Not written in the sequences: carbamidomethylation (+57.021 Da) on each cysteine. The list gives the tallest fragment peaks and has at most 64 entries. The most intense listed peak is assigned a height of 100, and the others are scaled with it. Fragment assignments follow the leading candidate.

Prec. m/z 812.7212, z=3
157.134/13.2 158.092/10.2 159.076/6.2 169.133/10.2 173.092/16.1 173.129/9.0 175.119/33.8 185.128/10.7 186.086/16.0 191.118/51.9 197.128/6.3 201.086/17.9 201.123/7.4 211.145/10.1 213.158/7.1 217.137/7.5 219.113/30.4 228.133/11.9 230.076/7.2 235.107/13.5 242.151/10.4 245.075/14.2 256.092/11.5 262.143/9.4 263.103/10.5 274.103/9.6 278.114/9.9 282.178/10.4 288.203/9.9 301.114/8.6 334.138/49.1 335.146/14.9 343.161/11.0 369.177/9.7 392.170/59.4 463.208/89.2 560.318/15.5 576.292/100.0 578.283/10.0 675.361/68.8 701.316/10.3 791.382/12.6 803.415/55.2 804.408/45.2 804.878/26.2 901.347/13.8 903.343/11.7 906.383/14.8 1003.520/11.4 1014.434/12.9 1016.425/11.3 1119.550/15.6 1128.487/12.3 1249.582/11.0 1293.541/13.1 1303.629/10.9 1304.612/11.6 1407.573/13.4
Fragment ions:
y5	576.292
y4	463.208
y6	675.361
y3	392.170
y7	803.415
y1	175.119
b2	201.086
a2	173.092
internal NA	186.086
y2	335.146
b9	906.383
internal SF	235.107
internal LA-CO	157.134
internal NI	228.133
internal ADS-H2O	256.092
y9	1003.520
internal LDN	343.161
y12	1303.629
internal LA	185.128
internal LQ	242.151
y1-NH3	158.092
internal ADS	274.103
internal SL-CO	173.129
internal NAD	301.114
internal SL	201.123
internal DN	230.076
internal VL	213.158
Best hit: AEEGGSFLDNINADSLQVLAGCR, probability 0.99
PTMs: only the fixed ones
Error: +1.3 ppm
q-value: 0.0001
Neutral mass: 2435.142 Da

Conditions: Sample species: Pseudomonas aeruginosa PAO1. Sample conditions: material: cells; medium: M9 minimal medium; time: 16 h (mid-log phase). Digest: trypsin. Tandem mass spectra were obtained on Q Exactive.